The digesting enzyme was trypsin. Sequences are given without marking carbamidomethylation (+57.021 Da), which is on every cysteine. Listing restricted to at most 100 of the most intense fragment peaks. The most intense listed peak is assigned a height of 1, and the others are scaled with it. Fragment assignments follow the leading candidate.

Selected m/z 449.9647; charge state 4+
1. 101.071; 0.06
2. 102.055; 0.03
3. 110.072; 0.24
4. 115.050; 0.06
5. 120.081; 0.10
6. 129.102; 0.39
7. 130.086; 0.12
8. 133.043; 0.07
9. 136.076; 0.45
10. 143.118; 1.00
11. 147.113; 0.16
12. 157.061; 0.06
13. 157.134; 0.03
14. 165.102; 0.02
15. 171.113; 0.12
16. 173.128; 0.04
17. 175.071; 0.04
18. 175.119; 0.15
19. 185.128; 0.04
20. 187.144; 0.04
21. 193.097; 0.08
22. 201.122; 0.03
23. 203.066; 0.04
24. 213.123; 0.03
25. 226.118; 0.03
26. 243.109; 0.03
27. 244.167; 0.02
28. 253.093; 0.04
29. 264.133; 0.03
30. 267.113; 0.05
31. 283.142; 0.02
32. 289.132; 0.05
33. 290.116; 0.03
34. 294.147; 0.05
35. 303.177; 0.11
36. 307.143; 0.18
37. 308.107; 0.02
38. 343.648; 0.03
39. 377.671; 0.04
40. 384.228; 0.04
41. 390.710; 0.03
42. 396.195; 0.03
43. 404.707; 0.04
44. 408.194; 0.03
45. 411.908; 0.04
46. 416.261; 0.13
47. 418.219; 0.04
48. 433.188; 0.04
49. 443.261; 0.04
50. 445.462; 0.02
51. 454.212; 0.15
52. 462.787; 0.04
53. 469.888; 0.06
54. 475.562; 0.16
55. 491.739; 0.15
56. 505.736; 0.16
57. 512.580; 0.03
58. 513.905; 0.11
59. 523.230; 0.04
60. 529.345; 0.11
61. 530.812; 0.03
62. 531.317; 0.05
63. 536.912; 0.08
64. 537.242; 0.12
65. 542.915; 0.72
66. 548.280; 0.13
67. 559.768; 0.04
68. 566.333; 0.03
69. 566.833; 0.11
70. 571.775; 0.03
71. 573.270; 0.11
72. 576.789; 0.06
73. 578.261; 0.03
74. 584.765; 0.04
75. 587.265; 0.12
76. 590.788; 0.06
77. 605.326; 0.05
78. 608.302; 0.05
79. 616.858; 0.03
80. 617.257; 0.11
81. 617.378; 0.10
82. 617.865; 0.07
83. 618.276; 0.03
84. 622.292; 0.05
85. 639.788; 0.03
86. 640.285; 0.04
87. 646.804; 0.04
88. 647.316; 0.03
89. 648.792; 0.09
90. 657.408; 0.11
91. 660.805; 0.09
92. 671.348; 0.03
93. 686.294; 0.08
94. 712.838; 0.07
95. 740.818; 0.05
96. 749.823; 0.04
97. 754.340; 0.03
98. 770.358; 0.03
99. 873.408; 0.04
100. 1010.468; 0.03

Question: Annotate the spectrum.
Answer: 147.11 = y1 +K, 307.14 = y2 +C, 454.21 = y3 +F, 754.34 = y5 +HY, 377.67 = y5++, 584.77 = y8++ +REE, 648.79 = y9++ +Q, 712.84 = y10++ +K, 475.56 = y10+++, 770.36 = y11++ +D, 513.91 = y11+++, 542.92 = y12+++ +S, 171.11 = b2 +GL, 590.79 = b10++, 129.10 = y1-H2O, 130.09 = y1-NH3, 289.13 = y2-H2O, 290.12 = y2-NH3, 433.19 = y6-H2O++, 639.79 = y9-H2O++, 640.29 = y9-NH3++, 143.12 = a2, 445.46 = precursor-H2O++++, 173.13 = internal LS-CO, 175.07 = internal SD-CO, 201.12 = internal LS, 203.07 = internal SD, 308.11 = internal FC, 101.07 = imm. Q, 102.06 = imm. E, 110.07 = imm. H, 120.08 = imm. F, 133.04 = imm. C(cam), 136.08 = imm. Y

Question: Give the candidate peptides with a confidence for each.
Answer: GLSDKQREEHYFCK - high

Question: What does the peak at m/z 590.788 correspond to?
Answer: The peak at m/z 590.788 is assigned to b10++, which represents the first 10 residues (GLSDKQREEH), charge 2+.

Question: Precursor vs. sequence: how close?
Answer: The error is -0.8 ppm relative to the theoretical m/z of 449.9651.